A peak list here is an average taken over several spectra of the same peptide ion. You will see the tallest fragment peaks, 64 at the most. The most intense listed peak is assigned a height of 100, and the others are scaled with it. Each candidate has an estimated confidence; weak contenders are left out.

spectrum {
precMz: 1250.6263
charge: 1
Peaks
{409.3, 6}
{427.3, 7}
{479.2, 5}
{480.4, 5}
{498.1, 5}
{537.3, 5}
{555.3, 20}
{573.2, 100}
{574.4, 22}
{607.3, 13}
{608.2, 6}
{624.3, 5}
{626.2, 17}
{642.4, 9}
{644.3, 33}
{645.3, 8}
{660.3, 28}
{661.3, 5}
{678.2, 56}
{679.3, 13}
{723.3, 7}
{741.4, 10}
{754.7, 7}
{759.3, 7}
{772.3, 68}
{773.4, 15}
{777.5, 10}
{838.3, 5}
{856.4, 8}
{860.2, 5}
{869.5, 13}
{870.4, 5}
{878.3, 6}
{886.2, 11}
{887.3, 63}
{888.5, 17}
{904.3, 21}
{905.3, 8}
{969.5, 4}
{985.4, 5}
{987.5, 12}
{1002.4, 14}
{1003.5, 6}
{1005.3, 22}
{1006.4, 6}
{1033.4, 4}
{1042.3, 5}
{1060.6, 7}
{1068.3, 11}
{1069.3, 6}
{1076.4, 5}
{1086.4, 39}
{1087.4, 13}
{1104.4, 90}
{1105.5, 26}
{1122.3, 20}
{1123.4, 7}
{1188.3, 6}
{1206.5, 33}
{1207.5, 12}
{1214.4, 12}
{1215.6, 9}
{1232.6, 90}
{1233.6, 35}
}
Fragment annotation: 573.2 -> y5; 1232.6 -> parent-H2O; 1104.4 -> b10; 772.3 -> y7; 887.3 -> y8; 678.2 -> b6; 1086.4 -> b10-H2O; 644.3 -> y6; 660.3 -> b6-H2O; 1105.5 -> b10 13C; 1005.3 -> b9; 904.3 -> b8; 555.3 -> y5-H2O; 626.2 -> y6-H2O; 773.4 -> y7 13C; 1002.4 -> y9; 607.3 -> b5; 1087.4 -> b10-H2O 13C; 679.3 -> b6 13C; 886.2 -> b8-H2O; 645.3 -> y6 13C; 905.3 -> b8 13C; 608.2 -> b5 13C; 1006.4 -> b9 13C; 1003.5 -> y9 13C; 661.3 -> b6-H2O 13C
Candidates, best first: {"TFDDKAPETVK": "near certain"}
Calculated monoisotopic mass: 1249.6190 Da
Bonds covered: 8 of 10
Protein match: Peptidyl-prolyl cis-trans isomerase B (ppiB, P23869)

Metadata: Material from Escherichia coli was analysed. Fragmentation = CID. Fragments were measured at unit resolution, so match them within 0.5 m/z.